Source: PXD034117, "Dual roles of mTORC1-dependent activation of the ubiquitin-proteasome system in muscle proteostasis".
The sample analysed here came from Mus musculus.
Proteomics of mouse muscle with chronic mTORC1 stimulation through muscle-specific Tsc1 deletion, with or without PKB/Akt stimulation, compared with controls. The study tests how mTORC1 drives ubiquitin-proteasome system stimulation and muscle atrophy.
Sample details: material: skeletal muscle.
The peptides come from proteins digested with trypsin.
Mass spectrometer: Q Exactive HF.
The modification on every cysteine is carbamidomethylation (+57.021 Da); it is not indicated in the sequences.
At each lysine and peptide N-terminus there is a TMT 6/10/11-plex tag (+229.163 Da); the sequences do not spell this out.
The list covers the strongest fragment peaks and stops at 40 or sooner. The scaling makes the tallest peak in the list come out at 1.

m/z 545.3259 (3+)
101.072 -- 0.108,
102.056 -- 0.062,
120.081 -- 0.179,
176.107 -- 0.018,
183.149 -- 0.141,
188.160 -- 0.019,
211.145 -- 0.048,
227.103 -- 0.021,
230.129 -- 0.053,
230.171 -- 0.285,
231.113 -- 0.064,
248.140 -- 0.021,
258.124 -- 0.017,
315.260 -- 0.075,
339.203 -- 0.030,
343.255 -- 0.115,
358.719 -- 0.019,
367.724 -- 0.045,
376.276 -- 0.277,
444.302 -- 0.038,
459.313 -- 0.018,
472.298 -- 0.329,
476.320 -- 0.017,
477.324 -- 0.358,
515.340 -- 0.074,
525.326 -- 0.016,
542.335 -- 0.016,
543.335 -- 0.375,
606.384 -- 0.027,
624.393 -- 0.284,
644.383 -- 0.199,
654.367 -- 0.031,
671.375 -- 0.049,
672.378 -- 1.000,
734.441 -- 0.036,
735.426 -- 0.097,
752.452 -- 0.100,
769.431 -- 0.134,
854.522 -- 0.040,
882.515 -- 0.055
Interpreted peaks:
mz,ion
101.072,immonium Q
102.056,immonium E
120.081,immonium F
183.149,internal-PI-CO
211.145,internal-PI
227.103,internal-EP
230.171,tag ion
315.260,a1
339.203,internal-PIQ
343.255,b1
367.724,y4-H2O^2
376.276,y1
444.302,a2
459.313,y2-H2O
472.298,b2
477.324,y2
515.340,a3
525.326,b3-H2O
543.335,b3
606.384,y3-H2O
624.393,y3
644.383,a4
654.367,b4-H2O
672.378,b4
734.441,y4-H2O
735.426,y4-NH3
752.452,y4
769.431,b5
854.522,a6
882.515,b6
Interpretation: IEAEPIQFTK
P(correct): 99%
Other possibilities: nothing close
Theoretical neutral mass: 1632.9493 Da | Precursor mass error: +4.0 ppm | Bond coverage: 9 of 9 | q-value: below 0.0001 | Source protein: Titin (Ttn, A2ASS6) | Protein positions: 9717-9726 | Stretches of unproven order: none